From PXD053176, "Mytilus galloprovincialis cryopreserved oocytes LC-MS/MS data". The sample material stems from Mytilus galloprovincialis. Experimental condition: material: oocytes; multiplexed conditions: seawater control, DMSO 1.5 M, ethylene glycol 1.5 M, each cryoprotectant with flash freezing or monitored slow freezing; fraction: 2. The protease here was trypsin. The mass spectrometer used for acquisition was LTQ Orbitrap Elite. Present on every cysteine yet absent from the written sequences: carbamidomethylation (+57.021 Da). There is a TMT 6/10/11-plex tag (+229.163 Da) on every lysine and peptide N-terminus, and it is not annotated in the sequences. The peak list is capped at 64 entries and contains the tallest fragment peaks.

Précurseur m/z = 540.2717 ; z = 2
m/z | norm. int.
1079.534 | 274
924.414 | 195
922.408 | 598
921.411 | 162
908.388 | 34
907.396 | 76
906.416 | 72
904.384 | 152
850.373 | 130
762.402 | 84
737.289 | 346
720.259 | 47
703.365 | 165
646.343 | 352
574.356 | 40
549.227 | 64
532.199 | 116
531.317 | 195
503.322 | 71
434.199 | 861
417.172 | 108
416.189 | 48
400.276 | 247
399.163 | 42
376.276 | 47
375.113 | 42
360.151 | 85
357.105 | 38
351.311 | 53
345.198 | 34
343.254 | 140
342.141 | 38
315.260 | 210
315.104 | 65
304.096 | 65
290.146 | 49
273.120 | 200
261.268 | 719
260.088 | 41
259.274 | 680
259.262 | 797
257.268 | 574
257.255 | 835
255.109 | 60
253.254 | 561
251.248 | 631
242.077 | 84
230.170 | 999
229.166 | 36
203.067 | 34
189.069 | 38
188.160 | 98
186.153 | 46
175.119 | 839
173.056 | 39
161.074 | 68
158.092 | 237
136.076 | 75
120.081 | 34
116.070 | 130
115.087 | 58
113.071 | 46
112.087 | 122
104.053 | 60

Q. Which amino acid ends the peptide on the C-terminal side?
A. Arginine, i.e. R.

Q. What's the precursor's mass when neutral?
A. 1078.529 Da, where the mass equals 2 times (m/z − 1.00728).

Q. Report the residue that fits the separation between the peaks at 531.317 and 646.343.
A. Difference 115.026, in line with aspartate (D) (residue mass 115.027).

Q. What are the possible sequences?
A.
1. IGMDGSDR - 0.99

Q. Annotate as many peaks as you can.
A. 230.17 tag ion, 434.20 y4, 175.12 y1, 646.34 b4, 737.29 y7, 1079.53 precursor, 400.28 b2, 158.09 y1-NH3, 315.26 a1, 273.12 y2-NH3, 531.32 b3, 703.37 b5, 343.25 b1, 112.09 imm. R-NH3, 532.20 y5-NH3, 417.17 y4-NH3, 360.15 y3-NH3, 242.08 internal DGS-H2O, 503.32 a3, 304.10 internal GMD, 549.23 y5, 104.05 imm. M, 290.15 y2, 416.19 y4-H2O, 720.26 y7-NH3, 375.11 internal DGSD, 260.09 internal DGS

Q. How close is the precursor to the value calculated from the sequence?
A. Against the calculated m/z of 540.2713, the error is +0.8 ppm.